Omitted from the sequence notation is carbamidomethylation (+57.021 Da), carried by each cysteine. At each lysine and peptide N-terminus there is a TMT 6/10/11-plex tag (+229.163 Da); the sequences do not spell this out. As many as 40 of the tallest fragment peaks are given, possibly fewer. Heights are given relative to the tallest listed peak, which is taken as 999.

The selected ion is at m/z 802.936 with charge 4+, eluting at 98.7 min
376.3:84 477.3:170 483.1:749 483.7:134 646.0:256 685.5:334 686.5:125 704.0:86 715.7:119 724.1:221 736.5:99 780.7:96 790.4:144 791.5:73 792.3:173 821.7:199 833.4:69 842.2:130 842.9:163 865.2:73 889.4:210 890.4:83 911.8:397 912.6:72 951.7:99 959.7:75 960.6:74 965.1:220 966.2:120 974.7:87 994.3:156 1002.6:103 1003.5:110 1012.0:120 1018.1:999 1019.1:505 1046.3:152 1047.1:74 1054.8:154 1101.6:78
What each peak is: y(1) = 376.3 | b(2) = 477.3 | y(10)^2 = 646.0 | y(4) = 685.5 | y(4) iso1 = 686.5 | y(11)^2 = 724.1 | y(18)^3 = 736.5 | b(5) = 790.4 | b(5) iso1 = 791.5 | b(21)^3 = 842.2 | b(6) = 889.4 | b(6) iso1 = 890.4 | y(23)^3 = 911.8 | y(24)^3 = 965.1 | y(16)^2 = 974.7 | b(7) = 1002.6 | y(17)^2 = 1054.8 | b(8) = 1101.6
Proposed peptides:
1. SCPSEVLVCTTSPDRPGPPTRPLVK - 99%
Calculated monoisotopic mass: 3207.7150 Da
Source protein: Fibronectin type III domain-containing protein 3B (FNDC3B, Q53EP0)
Protein positions: 557-581
Organism: Homo sapiens
Neutral mass: 3207.715 Da

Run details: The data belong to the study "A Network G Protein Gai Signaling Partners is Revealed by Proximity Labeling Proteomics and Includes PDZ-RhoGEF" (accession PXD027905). Organism: Homo sapiens. The proteins underwent trypsin digestion. The measurements used Orbitrap Fusion as the mass spectrometer and CID for fragmentation. Fragment masses are of low resolution, good to about 0.5 m/z.